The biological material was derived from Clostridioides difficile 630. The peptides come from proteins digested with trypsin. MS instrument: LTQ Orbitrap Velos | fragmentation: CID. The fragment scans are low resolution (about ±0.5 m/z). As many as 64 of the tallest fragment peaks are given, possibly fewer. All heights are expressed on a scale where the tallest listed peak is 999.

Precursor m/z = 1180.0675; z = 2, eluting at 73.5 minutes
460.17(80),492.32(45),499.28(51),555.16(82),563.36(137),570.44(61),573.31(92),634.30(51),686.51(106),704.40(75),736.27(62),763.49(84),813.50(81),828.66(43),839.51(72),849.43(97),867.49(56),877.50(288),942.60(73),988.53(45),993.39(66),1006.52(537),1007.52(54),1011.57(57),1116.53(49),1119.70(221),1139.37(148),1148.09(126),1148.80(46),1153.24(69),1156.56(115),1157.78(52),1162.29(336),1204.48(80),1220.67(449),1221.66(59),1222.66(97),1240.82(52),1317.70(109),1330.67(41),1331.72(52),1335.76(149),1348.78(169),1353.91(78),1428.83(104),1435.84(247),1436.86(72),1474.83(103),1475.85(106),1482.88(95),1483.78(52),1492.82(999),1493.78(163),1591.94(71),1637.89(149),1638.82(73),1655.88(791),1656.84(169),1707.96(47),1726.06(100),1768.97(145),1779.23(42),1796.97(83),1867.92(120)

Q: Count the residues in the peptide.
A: It contains 22 residues.

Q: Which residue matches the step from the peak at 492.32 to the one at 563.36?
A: Observed 71.04, residue mass 71.04, matched to alanine (A).

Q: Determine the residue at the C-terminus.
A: R, that is, arginine.

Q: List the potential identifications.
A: EGGISFIYGSQTIENEAAM[+15.9949]VAR (near certain, 99%)

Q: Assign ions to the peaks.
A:
- 492.32: y4
- 563.36: y5
- 573.31: b6-H2O
- 634.30: y6
- 686.51: b7-H2O
- 704.40: b7
- 763.49: y7
- 828.66: y15(2+)
- 839.51: a8
- 849.43: b8-H2O
- 867.49: b8
- 877.50: y8
- 988.53: y9-H2O
- 1006.52: y9
- 1007.52: y9 13C
- 1011.57: b10
- 1119.70: y10
- 1220.67: y11
- 1221.66: y11 13C
- 1222.66: b12-H2O
- 1240.82: b12
- 1330.67: y12-H2O
- 1331.72: y12-NH3
- 1335.76: b13-H2O
- 1348.78: y12
- 1353.91: b13
- 1435.84: y13
- 1436.86: y13 13C
- 1474.83: y14-H2O
- 1475.85: y14-NH3
- 1482.88: b14
- 1483.78: b14 13C
- 1492.82: y14
- 1493.78: y14 13C
- 1637.89: y15-H2O
- 1655.88: y15
- 1656.84: y15 13C
- 1707.96: b16-H2O
- 1768.97: y16
- 1796.97: b17
- 1867.92: b18

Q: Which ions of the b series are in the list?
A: b7, b8, b10, b12, b13, b14, b17 and b18.

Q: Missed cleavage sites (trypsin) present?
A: No missed sites.

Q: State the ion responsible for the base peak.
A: What appears at m/z 1492.82 is y14, namely the last 14 residues (GSQTIENEAAMVAR), charge 1+.

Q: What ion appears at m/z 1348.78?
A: Ion y12 is the peak at m/z 1348.78: the last 12 residues (QTIENEAAMVAR), charge 1+.